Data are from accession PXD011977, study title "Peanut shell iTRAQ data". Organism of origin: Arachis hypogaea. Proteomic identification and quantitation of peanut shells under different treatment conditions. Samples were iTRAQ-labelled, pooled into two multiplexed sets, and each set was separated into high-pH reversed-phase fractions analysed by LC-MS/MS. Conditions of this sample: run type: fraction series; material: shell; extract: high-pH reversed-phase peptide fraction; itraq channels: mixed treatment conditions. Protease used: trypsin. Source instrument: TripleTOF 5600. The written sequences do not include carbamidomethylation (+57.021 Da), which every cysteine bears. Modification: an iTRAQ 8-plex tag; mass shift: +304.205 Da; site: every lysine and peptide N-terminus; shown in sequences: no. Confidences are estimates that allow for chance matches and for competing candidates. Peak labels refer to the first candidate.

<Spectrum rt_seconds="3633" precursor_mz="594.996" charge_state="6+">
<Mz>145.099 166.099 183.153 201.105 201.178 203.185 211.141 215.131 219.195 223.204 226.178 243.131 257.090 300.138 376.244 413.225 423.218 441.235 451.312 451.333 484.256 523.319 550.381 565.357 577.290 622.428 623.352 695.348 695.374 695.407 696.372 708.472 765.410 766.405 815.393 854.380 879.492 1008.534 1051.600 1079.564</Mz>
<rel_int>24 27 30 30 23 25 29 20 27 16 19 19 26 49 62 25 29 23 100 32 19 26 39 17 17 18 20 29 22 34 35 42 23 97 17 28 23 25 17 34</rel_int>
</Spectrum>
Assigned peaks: y1 = 451.31, y2 = 550.38, y10++ = 695.41, b1 = 376.24, b2 = 523.32, b4 = 695.37, b5 = 766.41, b6 = 879.49, b7 = 1008.53, b8 = 1079.56, int PMA = 300.14, int PIET = 441.24, int PMALA = 484.26
Ranked matches:
- AFGDALEAIPMALAENSGLQPIETLSAVK, probability 0.90
Modified residues: only the fixed ones
Molecular formula: C145[13C]14H262N38[15N]2O49S
Matched intensity: 46%
Bonds covered: 10 of 28